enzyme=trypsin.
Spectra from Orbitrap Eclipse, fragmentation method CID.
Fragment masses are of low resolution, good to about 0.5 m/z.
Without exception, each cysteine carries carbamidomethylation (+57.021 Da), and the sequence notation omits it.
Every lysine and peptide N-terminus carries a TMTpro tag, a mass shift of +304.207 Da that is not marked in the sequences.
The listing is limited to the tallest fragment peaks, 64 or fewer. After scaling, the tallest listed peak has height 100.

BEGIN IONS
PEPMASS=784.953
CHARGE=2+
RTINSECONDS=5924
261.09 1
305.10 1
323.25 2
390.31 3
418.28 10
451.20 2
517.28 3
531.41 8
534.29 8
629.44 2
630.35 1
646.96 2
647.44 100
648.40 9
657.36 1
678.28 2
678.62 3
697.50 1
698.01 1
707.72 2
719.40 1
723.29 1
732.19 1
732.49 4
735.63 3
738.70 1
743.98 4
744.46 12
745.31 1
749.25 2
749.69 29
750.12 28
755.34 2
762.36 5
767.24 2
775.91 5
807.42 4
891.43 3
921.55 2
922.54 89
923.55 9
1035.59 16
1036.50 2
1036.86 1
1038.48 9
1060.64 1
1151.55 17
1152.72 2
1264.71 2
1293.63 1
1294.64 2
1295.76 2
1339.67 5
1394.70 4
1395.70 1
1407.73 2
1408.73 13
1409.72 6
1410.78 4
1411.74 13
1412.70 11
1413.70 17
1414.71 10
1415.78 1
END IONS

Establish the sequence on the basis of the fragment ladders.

The precursor at m/z 784.953 with charge 2+ has a neutral mass of 1567.891 Da.

y series, C-terminal residue first, counted from water plus a proton (19.018):
y(n) 534.29: +515.27 = a gap (residues unknown)
y(n) 647.44: +113.15 = L/I
y(n) 762.36: +114.92 = D
y(n) 891.43: +129.07 = E
y(n) 1038.48: +147.05 = F
y(n) 1151.55: +113.07 = L/I
What is left from the last y ion to MH+: 417.35 = L/I with the terminal +304.21

From the N-terminus, the b series, with one proton (1.007) as its origin:
b1 418.28: +417.27 = L/I with the terminal +304.21
b2 531.41: +113.13 = L/I
b3 678.62: +147.21 = F
b4 807.42: +128.80 = E
b5 922.54: +115.12 = D
b6 1035.59: +113.05 = L/I
b8 1295.76: +260.17 = a gap that may be E + M, or F + L/I, or L/I + M(+15.99), or P + Y (this step gives no order)
b9 1394.70: +98.94 = V
MH+ - H2O - last b ion: 156.19 = R

The steps fix LLFEDL[260.17]VR, where a mass stands for residues that they leave open. Any L could be I.

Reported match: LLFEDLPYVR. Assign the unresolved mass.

- PY: calculated 260.116, observed 260.17
The peptide's calculated mass is 1567.893 Da.

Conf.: 99%
Peak annotations:
| m/z | ion |
|---|---|
| 390.31 | a1 |
| 418.28 | b1 |
| 517.28 | y4-NH3 |
| 531.41 | b2 |
| 534.29 | y4 |
| 647.44 | y5 |
| 648.40 | y5 isotope |
| 678.62 | b3 |
| 744.46 | y6-H2O |
| 762.36 | y6 |
| 775.91 | prec-H2O++ |
| 807.42 | b4 |
| 891.43 | y7 |
| 922.54 | b5 |
| 923.55 | b5 isotope |
| 1035.59 | b6 |
| 1036.50 | b6 isotope |
| 1038.48 | y8 |
| 1151.55 | y9 |
| 1152.72 | y9 isotope |
| 1295.76 | b8 |
| 1394.70 | b9 |
| 1395.70 | b9 isotope |